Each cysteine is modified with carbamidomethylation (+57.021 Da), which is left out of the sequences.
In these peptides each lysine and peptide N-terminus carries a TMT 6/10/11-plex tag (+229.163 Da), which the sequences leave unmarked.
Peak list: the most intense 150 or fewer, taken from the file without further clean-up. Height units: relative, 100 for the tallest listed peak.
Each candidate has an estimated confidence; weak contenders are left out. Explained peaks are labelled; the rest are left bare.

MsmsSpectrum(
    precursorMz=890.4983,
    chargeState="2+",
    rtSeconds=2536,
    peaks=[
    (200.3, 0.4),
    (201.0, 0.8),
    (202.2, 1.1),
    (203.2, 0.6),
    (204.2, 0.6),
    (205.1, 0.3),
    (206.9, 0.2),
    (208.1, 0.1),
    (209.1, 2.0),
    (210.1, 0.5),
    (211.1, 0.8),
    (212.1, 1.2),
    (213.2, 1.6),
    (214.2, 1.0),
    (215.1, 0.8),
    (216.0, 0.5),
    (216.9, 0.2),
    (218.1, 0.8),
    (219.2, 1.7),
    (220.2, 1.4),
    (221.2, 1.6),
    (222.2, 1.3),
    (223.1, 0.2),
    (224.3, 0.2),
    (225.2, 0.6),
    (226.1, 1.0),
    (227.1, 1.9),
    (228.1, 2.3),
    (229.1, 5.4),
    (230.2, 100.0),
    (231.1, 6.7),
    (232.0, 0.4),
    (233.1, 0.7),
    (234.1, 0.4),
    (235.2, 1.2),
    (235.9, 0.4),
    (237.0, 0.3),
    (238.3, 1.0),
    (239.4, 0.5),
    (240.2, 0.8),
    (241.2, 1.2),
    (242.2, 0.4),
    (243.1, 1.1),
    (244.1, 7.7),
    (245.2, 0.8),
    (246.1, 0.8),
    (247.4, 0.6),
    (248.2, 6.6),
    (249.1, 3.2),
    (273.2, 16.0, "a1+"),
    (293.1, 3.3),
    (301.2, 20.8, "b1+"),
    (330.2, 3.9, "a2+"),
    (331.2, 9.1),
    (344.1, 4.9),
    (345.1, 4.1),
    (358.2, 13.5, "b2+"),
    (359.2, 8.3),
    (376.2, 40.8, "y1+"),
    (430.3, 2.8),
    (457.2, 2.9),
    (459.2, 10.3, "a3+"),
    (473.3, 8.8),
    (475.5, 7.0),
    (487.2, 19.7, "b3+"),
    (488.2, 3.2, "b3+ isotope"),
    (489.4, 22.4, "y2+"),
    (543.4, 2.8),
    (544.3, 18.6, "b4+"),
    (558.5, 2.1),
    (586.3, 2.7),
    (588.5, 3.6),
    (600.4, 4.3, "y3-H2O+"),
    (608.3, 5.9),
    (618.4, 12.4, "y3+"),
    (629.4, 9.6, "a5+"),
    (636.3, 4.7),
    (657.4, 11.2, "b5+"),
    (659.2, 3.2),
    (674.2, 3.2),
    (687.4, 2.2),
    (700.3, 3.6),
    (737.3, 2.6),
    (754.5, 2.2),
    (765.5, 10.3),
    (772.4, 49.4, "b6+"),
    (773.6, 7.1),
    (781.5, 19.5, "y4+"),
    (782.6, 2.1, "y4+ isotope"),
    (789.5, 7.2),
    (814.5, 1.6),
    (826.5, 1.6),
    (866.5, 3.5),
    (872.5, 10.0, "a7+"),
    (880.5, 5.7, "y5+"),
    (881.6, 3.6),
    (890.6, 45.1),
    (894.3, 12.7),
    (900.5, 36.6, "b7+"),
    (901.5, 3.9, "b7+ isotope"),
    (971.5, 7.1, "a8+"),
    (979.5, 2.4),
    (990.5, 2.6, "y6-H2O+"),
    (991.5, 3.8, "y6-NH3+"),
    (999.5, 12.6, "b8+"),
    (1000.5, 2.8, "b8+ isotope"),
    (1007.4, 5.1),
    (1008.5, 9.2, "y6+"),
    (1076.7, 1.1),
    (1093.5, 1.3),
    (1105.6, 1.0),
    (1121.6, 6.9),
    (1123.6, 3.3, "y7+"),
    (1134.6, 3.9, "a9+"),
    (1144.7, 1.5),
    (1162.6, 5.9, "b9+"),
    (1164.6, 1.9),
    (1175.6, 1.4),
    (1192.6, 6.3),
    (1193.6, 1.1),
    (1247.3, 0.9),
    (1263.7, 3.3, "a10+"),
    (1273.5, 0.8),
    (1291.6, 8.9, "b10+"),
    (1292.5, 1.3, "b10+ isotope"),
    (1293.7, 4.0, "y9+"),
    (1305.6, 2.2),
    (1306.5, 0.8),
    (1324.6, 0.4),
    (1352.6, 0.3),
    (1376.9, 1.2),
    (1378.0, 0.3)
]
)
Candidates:
* AGEGLDQVYELK [very high, 99%]
Mods: only the fixed ones
Formula: C74[13C]8H132N16[15N]2O25
Calculated mass: 1778.9820 Da
Mass error: +0.0 ppm
Backbone bonds with an ion: 11 of 11
Protein match: Carotenoid-cleaving dioxygenase, mitochondrial (Bco2, Q99NF1)
Position in protein: 345-356
Measured neutral mass: 1778.982 Da

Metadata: The origin of the sample is Mus musculus. The protease used was trypsin. Spectra from Orbitrap Eclipse. Low-resolution MS/MS; allow 0.5 m/z on fragment masses.